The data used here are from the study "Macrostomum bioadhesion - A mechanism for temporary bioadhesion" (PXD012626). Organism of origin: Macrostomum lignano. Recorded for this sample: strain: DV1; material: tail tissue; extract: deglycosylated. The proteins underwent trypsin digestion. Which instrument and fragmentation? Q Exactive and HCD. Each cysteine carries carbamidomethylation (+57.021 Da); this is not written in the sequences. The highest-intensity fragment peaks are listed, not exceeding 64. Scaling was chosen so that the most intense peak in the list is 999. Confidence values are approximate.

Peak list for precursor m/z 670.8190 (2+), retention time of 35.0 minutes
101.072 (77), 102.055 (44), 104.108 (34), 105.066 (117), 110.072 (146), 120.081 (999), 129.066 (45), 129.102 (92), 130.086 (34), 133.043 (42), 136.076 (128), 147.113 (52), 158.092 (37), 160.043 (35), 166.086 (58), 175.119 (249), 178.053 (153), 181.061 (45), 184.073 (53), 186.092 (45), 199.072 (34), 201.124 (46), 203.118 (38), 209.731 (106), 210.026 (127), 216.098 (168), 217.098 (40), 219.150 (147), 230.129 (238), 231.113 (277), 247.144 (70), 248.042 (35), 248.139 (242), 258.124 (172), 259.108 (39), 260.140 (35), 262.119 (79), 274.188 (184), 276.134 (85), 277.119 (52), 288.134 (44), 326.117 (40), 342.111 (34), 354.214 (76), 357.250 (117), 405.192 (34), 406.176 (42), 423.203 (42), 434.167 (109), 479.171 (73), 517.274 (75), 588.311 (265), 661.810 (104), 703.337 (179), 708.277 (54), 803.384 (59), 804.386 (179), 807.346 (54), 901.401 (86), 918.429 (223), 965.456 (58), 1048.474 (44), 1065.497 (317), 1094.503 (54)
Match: QFFNTDANEVR
Conf.: 99%
Modified residues: none
Chemical formula: C58H85N17O20
Monoisotopic mass: 1339.6157 Da
Precursor error: +5.8 ppm
Explained intensity: 56%
Cleavages seen: 8 of 10
Measured neutral mass: 1339.623 Da
Labelled peaks: a1 = 101.072, imm. E = 102.055, imm. F = 120.081, y1-NH3 = 158.092, y1 = 175.119, int NT = 216.098, a2 = 248.139, b2-H2O = 258.124, b2-NH3 = 259.108, int FN = 262.119, y2 = 274.188, b2 = 276.134, b3-H2O = 405.192, b3-NH3 = 406.176, b3 = 423.203, y4 = 517.274, y5 = 588.311, parent-H2O++ = 661.810, y6 = 703.337, y7 = 804.386, y8-NH3 = 901.401, y8 = 918.429, y9-NH3 = 1048.474, y9 = 1065.497